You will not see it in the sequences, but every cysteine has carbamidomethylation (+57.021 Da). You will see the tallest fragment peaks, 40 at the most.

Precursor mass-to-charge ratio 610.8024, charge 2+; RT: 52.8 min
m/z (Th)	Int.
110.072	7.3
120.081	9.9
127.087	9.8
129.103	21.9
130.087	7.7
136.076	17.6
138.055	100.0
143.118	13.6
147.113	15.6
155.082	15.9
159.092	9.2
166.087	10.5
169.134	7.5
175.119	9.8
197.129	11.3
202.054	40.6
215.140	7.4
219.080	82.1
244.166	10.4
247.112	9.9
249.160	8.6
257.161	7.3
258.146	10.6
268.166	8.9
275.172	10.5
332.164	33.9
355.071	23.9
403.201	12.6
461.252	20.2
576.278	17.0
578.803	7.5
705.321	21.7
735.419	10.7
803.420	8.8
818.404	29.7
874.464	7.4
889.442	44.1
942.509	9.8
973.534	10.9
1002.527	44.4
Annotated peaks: 219.080 (b2), 1002.527 (y8), 889.442 (y7), 332.164 (b3), 818.404 (y6), 129.103 (y1-18), 705.321 (y5), 461.252 (y3), 576.278 (y4), 155.082 (b2-64), 147.113 (y1), 403.201 (b4), 258.146 (y2-17), 275.172 (y2), 159.092 (W immonium), 268.166 (b3-64), 130.087 (y1-17), 578.803 (p-64(2+)), 257.161 (y2-18)
Peptide matches:
1) AM(ox)LAIEDWQK, almost certain, 99%
Formula: C54H85N13O17S; Calculated mass: 1219.5907 Da; Matched intensity: 55%; Backbone bonds with an ion: 8 of 9; Precursor neutral mass: 1219.590 Da; Order taken from the database: A1-M2

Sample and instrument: The specimen is from Homo sapiens. Conditions of this sample: material: bladder tissue; method: LC-MS/MS, Q Exactive HF. The digesting enzyme was trypsin. Fragmentation was done with HCD.